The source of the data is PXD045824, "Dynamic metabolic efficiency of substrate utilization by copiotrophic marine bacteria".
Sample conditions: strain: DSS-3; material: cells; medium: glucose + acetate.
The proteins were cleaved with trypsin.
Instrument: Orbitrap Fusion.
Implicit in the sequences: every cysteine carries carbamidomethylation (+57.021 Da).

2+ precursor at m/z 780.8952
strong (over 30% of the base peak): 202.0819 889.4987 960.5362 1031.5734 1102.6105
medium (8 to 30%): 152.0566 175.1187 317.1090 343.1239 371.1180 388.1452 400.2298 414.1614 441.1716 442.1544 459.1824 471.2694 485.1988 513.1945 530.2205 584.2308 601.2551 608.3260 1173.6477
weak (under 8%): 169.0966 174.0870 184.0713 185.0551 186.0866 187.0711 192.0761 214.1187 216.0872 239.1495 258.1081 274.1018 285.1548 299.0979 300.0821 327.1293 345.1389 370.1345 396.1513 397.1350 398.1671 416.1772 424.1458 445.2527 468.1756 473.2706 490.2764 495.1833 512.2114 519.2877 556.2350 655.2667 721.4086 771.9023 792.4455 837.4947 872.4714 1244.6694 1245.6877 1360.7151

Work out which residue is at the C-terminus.
It is arginine (R).

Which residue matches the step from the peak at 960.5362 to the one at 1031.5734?
A gap of 71.0372 fits alanine (A), residue mass 71.0371.

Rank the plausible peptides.
NSDAAAAAPAIHAGPAR, 0.99

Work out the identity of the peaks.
[(889.50, "y9"), (1031.57, "y11"), (960.54, "y10"), (1102.61, "y12"), (202.08, "b2"), (1173.65, "y13"), (317.11, "b3"), (388.15, "b4"), (608.33, "y6"), (459.18, "b5"), (513.19, "b6-NH3"), (584.23, "b7-NH3"), (371.12, "b4-NH3"), (442.15, "b5-NH3"), (530.22, "b6"), (400.23, "y4"), (471.27, "y5"), (441.17, "b5-H2O"), (601.26, "b7"), (175.12, "y1"), (445.25, "y9++"), (214.12, "internal-AAA"), (299.10, "b3-H2O"), (274.10, "internal-SDA"), (185.06, "b2-NH3"), (872.47, "y9-NH3"), (258.11, "internal-DAA"), (285.15, "internal-AAAA"), (184.07, "b2-H2O"), (169.10, "internal-AP"), (174.09, "a2"), (512.21, "b6-H2O"), (370.13, "b4-H2O"), (490.28, "internal-PAIHA"), (792.45, "y8"), (655.27, "b8-NH3"), (345.14, "internal-SDAA"), (300.08, "b3-NH3"), (187.07, "internal-DA"), (721.41, "y7")]

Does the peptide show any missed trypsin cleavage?
No missed cleavages.